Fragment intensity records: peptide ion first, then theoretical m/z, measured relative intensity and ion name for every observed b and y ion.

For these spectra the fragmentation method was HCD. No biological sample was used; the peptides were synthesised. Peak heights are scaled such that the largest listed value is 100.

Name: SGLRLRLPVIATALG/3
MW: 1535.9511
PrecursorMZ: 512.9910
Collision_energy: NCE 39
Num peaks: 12
189.123 19 y2
342.219 3 b6^2
398.761 3 b7^2
414.246 2 b4
447.288 2 b8^2
496.822 28 b9^2
553.364 28 b10^2
588.882 37 b11^2
639.406 100 b12^2
640.414 10 y12^2
674.925 56 b13^2
683.431 1 b6

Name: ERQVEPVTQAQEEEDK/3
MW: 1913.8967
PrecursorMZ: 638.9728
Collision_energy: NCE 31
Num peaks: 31
147.113 4 y1
262.140 10 y2
286.151 3 b2
321.664 7 b5^2
370.190 27 b6^2
389.167 1 y6^2
391.182 6 y3
414.210 4 b3
419.725 7 b7^2
424.685 2 y7^2
470.248 13 b8^2
488.715 1 y8^2
513.278 17 b4
520.225 11 y4
534.278 3 b9^2
539.238 5 y9^2
569.796 6 b10^2
637.299 7 y11^2
642.321 100 b5
649.268 20 y5
739.373 5 b6
777.326 23 y6
838.442 52 b7
848.363 60 y7
939.489 11 b8
976.422 19 y8
1067.548 4 b9
1077.469 43 y9
1138.585 2 b10
1176.538 3 y10
1273.591 4 y11

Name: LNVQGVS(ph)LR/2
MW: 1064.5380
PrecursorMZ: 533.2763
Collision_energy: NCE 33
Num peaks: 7
175.119 27 y1
228.134 100 b2
288.203 13 y2
327.203 15 b3
455.201 5 y3
611.291 28 y5
838.418 17 y7